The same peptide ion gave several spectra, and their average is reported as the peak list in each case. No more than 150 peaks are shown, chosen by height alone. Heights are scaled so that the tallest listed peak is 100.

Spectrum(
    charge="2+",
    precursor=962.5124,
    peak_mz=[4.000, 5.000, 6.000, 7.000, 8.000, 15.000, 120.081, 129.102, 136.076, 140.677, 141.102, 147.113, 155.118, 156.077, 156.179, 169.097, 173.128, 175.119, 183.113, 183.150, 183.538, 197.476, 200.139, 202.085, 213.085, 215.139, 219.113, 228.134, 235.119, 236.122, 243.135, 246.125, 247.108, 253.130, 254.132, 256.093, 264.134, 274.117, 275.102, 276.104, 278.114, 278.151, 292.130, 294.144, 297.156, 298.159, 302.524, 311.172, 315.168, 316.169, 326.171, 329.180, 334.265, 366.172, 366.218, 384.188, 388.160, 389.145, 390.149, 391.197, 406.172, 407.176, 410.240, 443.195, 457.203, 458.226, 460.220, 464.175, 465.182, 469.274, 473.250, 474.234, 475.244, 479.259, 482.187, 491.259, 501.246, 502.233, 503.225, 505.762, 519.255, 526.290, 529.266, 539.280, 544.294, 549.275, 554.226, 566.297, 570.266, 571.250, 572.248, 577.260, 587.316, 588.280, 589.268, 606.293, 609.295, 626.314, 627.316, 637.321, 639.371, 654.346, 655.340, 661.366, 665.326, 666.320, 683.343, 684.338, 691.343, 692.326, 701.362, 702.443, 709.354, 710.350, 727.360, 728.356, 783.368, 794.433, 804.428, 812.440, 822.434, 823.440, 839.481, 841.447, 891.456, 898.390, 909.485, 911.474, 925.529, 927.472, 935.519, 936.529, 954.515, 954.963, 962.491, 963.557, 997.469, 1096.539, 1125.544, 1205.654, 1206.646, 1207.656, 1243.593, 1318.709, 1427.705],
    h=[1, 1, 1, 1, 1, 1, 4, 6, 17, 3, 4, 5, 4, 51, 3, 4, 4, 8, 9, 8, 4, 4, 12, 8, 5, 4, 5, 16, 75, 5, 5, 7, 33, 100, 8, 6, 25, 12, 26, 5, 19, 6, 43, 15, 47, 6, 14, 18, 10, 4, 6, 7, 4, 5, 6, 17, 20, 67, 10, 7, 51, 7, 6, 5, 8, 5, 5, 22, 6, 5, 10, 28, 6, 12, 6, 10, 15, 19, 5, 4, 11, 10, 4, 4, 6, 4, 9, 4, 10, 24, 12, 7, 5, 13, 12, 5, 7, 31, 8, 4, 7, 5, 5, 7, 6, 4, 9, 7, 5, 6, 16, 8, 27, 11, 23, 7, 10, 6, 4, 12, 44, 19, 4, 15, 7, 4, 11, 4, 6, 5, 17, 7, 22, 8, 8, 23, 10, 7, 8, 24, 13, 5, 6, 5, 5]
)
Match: QYNISLPAQSLETLIPH
ID confidence: 99%
Other possibilities: n/a
Mods: none; Formula: C87H138N22O27; Intensity explained: 49%
Fragment matches: 156.077 y1 | 253.130 y2 | 366.218 y3 | 1205.654 y11 | 292.130 b2 | 406.172 b3 | 519.255 b4 | 606.293 b5 | 235.119 y2-H2O | 274.117 b2-H2O | 275.102 b2-NH3 | 388.160 b3-H2O | 389.145 b3-NH3 | 501.246 b4-H2O | 502.233 b4-NH3 | 588.280 b5-H2O | 589.268 b5-NH3 | 701.362 b6-H2O | 1427.705 b13-H2O | 264.134 a2 | 491.259 a4 | 297.156 internal PAQ | 311.172 internal QSL-H2O | 315.168 internal NIS | 329.180 internal QSL | 384.188 internal PAQS | 391.197 internal YNI | 410.240 internal LPAQ | 458.226 internal QSLE | 626.314 internal PAQSLE | 136.076 imm. Y | 236.122 y2-H2O isotope | 254.132 y2 isotope | 276.104 b2-NH3 isotope | 298.159 internal PAQ isotope | 316.169 internal NIS isotope | 390.149 b3-NH3 isotope | 407.176 b3 isotope | 627.316 internal PAQSLE isotope | 1206.646 y11 isotope | 1207.656 y11 2nd isotope

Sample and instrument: The sample material stems from Escherichia coli. Frag. method: HCD.